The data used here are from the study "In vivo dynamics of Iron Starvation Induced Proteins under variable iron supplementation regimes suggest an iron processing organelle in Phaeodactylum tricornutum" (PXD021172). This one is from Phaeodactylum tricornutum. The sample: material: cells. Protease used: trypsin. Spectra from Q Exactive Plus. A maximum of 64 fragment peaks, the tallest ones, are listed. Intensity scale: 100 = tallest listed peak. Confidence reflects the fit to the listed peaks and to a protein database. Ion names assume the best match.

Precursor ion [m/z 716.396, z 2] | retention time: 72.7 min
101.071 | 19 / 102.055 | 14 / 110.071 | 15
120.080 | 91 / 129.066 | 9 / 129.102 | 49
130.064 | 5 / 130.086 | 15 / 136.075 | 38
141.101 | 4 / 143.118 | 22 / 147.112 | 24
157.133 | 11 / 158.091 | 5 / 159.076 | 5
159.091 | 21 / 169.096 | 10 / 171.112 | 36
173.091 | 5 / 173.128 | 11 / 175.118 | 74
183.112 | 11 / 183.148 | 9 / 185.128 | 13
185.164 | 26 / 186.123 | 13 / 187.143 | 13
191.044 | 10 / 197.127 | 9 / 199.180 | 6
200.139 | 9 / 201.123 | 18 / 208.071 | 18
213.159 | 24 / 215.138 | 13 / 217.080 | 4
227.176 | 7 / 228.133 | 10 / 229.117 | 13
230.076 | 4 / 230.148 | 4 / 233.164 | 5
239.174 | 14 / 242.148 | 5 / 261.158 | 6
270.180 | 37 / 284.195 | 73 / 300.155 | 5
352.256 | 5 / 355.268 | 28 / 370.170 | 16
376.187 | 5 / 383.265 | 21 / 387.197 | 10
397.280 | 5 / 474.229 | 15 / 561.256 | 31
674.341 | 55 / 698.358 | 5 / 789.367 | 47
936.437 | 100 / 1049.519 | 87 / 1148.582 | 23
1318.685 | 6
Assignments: y1 at 175.118, y3 at 387.197, y4 at 474.229, y5 at 561.256, y6 at 674.341, y7 at 789.367, y8 at 936.437, y9 at 1049.519, y10 at 1148.582, y12 at 1318.685, b2 at 171.112, b3 at 284.195, b4 at 383.265, y1-NH3 at 158.091, y3-NH3 at 370.170, a2 at 143.118, a4 at 355.268, internal-IS-CO at 173.128, internal-IS-H2O at 183.112, internal-LV-CO at 185.164, internal-IS at 201.123, internal-LV at 213.159, internal-DI at 229.117, internal-LF-CO at 233.164, internal-LF at 261.158, internal-GLV at 270.180, internal-LFD at 376.187, imm(F) at 120.080
Peptide: IGLVLFDISSPDR [very high]
Share of listed intensity explained: 68%